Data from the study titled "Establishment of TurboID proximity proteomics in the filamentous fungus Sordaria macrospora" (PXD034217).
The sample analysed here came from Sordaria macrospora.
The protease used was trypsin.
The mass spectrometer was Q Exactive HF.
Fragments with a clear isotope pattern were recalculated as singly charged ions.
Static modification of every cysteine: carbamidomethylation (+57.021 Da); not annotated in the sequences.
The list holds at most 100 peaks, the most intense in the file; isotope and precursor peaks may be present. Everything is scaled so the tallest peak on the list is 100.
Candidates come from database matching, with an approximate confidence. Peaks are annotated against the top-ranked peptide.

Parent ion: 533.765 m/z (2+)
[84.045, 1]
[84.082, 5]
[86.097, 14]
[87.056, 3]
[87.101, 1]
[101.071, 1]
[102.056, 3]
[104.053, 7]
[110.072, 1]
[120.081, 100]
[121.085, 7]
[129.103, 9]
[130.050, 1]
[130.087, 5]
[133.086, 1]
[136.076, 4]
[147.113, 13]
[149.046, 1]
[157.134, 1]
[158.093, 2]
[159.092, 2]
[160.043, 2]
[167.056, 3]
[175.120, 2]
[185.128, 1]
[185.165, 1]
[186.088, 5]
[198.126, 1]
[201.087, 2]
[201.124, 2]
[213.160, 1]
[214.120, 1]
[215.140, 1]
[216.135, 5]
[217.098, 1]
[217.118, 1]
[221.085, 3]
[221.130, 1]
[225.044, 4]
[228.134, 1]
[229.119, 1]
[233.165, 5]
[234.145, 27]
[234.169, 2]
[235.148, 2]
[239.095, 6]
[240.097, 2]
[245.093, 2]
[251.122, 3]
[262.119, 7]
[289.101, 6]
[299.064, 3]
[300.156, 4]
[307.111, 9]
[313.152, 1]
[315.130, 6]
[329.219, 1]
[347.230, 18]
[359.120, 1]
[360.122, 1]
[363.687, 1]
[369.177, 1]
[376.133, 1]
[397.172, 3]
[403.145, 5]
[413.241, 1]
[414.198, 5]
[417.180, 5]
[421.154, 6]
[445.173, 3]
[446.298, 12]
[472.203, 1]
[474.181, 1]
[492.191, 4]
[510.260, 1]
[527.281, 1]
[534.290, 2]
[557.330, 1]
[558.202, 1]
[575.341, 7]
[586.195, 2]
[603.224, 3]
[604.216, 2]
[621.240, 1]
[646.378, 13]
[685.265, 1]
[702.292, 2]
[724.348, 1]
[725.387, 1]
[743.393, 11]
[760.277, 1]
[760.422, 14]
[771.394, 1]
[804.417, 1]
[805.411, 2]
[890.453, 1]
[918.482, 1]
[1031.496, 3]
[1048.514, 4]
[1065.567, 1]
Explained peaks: 147.113 y1; 234.145 y2; 347.230 y3; 446.298 y4; 575.341 y5; 646.378 y6; 760.422 y7; 160.043 b1; 307.111 b2; 421.154 b3; 492.191 b4; 621.240 b5; 129.103 y1-H2O; 130.087 y1-NH3; 216.135 y2-H2O; 217.118 y2-NH3; 329.219 y3-H2O; 215.140 y4-NH3++; 557.330 y5-H2O; 743.393 y7-NH3; 289.101 b2-H2O; 403.145 b3-H2O; 474.181 b4-H2O; 603.224 b5-H2O; 702.292 b6-H2O; 158.093 int NA-CO; 185.165 int VL-CO; 186.088 int NA; 201.087 int AE; 201.124 int LS; 213.160 int VL; 229.119 int EV; 262.119 int FN; 300.156 int AEV; 315.130 int NAE; 413.241 int AEVL; 414.198 int NAEV; 84.045 immonium E-H2O; 84.082 immonium K-NH3; 86.097 immonium L/I; 87.056 immonium N; 102.056 immonium E; 104.053 immonium M; 120.081 immonium F; 87.101 immonium L/I isotope; 121.085 immonium F isotope; 235.148 y2 isotope
Ranked matches:
* [Formyl]-MFNAEVLSK (70%)
Neutral mass: 1065.515 Da